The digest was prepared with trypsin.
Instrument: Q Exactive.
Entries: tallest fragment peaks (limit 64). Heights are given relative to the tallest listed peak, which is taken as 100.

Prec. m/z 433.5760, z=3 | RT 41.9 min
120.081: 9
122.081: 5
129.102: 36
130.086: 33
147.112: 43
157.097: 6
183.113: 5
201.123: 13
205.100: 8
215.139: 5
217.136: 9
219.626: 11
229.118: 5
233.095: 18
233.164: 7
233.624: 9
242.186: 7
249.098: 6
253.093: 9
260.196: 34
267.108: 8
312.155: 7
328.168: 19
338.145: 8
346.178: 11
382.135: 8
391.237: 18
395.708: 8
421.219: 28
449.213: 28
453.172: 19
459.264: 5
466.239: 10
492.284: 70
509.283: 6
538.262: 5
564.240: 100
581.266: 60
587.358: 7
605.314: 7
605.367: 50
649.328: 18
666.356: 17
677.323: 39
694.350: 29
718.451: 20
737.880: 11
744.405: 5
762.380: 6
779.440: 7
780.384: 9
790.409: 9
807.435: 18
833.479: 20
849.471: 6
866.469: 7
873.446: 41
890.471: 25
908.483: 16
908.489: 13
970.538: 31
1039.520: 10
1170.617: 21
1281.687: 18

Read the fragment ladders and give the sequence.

The precursor ion (m/z 433.5760, charge 3+) has a neutral mass of 1297.706 Da.

y series, C-terminal end first, starting from the mass of water plus a proton (19.018):
y1 147.112: +128.094 = K
y2 260.196: +113.084 = L/I
y3 391.237: +131.041 = M
y4 492.284: +101.047 = T
y5 605.367: +113.083 = L/I
y6 718.451: +113.084 = L/I
y7 833.479: +115.028 = D
y8 970.538: +137.059 = H
y10 1170.617: +200.079 = tentatively A + E, or C + P, order unknown
Between the last y ion and the whole peptide (MH+): 128.10 = K

b ions: N-terminus first, starting mass one proton (1.007):
b? 466.239: +465.232 = a gap (residues unknown)
b? 581.266: +115.027 = D
b? 694.350: +113.084 = L/I
b? 807.435: +113.085 = L/I
b? 908.483: +101.048 = T
b? 1039.520: +131.037 = M
From the final b ion to the full peptide (MH+, water subtracted): 241.18 = tentatively K + L/I, order unknown

These steps get as far as K[gap 200.079]HDLLTMLK, leaving the gaps open. Read L as L or I.

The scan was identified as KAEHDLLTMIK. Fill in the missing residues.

Gap 200.079 -> AE (200.080)
Its calculated mass is 1297.706 Da, and the precursor gives 1297.706.

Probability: 99%
Assigned peaks: 129.102: y1-H2O | 130.086: y1-NH3 | 147.112: y1 | 183.113: b2-NH3 | 201.123: DL-CO internal | 205.100: TM-CO internal | 215.139: LT internal | 229.118: DL internal | 233.095: TM internal | 233.624: b4^2 | 242.186: y2-H2O | 249.098: EH-H2O internal | 253.093: HD internal | 260.196: y2 | 267.108: EH internal | 312.155: b3-NH3 | 328.168: LTM-H2O internal | 338.145: AEH internal | 346.178: LTM internal | 382.135: EHD internal | 391.237: y3 | 395.708: b7-NH3^2 | 449.213: b4-NH3 | 453.172: AEHD internal | 459.264: LLTM internal | 466.239: b4 | 492.284: y4 | 564.240: b5-NH3 | 581.266: b5 | 587.358: y5-H2O | 605.367: y5 | 666.356: a6 | 677.323: b6-NH3 | 694.350: b6 | 718.451: y6 | 779.440: a7 | 790.409: b7-NH3 | 807.435: b7 | 833.479: y7 | 890.471: b8-H2O | 908.483: b8 | 970.538: y8 | 1039.520: b9 | 1170.617: y10